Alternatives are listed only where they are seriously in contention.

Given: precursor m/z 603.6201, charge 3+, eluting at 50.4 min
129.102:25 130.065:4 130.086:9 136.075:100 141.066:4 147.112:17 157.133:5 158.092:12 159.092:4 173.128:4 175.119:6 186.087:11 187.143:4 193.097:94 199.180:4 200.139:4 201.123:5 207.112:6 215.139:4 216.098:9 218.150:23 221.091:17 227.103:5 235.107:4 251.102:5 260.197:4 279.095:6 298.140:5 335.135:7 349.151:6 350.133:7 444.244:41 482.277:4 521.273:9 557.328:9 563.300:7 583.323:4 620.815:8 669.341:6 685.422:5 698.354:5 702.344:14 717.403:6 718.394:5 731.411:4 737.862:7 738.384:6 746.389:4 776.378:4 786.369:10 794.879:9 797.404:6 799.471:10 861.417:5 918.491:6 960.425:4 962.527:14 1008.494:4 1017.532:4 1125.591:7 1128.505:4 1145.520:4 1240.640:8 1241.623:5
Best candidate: GYNAYDYYNKLPEAK
Certainty: confident
Mods: none; Chemical formula: C84H117N19O26; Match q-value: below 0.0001; From protein: Alpha-1,4 glucan phosphorylase (100117812, A0A7M7H8P1); Species: Nasonia vitripennis; Residues whose order the peaks leave open: G1-Y2, P12-E13
Assigned peaks:
| m/z | ion |
|---|---|
| 136.075 | imm Y |
| 193.097 | a2 |
| 444.244 | y4 |
| 129.102 | y1-H2O |
| 218.150 | y2 |
| 221.091 | b2 |
| 147.112 | y1 |
| 702.344 | y11++ |
| 962.527 | y8 |
| 158.092 | internal NA-CO |
| 186.087 | internal NA |
| 786.369 | y13-NH3++ |
| 799.471 | y7 |
| 130.086 | y1-NH3 |
| 557.328 | y5 |
| 794.879 | y13++ |
| 620.815 | y10++ |
| 563.300 | y9++ |
| 737.862 | y12++ |
| 335.135 | b3 |
| 350.133 | internal AYD |
| 1125.591 | y9 |
| 279.095 | internal YD |
| 207.112 | internal AY-CO |
| 349.151 | internal YNA |
| 251.102 | internal YD-CO |
| 685.422 | y6 |
| 227.103 | internal PE |
| 201.123 | y2-NH3 |
| 298.140 | internal PEA |
| 200.139 | y2-H2O |
| 235.107 | internal AY |

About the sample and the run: The sample was prepared from Nasonia vitripennis. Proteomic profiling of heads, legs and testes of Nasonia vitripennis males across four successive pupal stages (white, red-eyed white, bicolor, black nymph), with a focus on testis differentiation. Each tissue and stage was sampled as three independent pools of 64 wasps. Protease: trypsin. The spectra were recorded on Q Exactive HF.